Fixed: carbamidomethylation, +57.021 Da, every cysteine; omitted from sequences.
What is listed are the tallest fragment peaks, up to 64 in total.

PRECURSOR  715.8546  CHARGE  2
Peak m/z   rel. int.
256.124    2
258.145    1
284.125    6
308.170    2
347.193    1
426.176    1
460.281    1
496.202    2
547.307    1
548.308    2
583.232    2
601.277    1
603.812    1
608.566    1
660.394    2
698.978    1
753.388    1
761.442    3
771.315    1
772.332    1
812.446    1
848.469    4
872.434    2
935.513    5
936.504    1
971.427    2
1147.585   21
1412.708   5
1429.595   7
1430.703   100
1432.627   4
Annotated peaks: 347.193 y3+, 460.281 y4+, 547.307 y5+, 660.394 y6+, 761.442 y7+, 848.469 y8+, 935.513 y9+, 1147.585 y11+, 284.125 b3+, 496.202 b5+, 583.232 b6+, 771.315 b8+, 971.427 b10+, 258.145 y2-H2O+, 256.124 a3+, 1430.703 p+
Matches:
- PGEPDSSTLSLAEK	almost certain, 99%
Modified residues: none
Chemical formula: C60H99N15O25
Monoisotopic mass: 1429.6937 Da
Precursor error: +0.7 ppm
Explained intensity: 84%
Bonds covered: 8 of 13
Source protein: Supervillin (Svil, Q8K4L3)
Location: 764-777
Specificity: one end was not made by the enzyme
Order not shown by the fragments: P1-E3, P4-D5, A12-K14

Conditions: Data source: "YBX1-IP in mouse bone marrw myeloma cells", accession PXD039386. The sample was taken from Mus musculus. Experimental condition: material: bone marrow myeloma cells; treatment: immunoprecipitation with anti-YBX1 antibody; extract: YBX1 immunoprecipitate, in-gel trypsin digest. Proteins were digested with trypsin. The instrument was Q Exactive HF, and the fragmentation method was CID.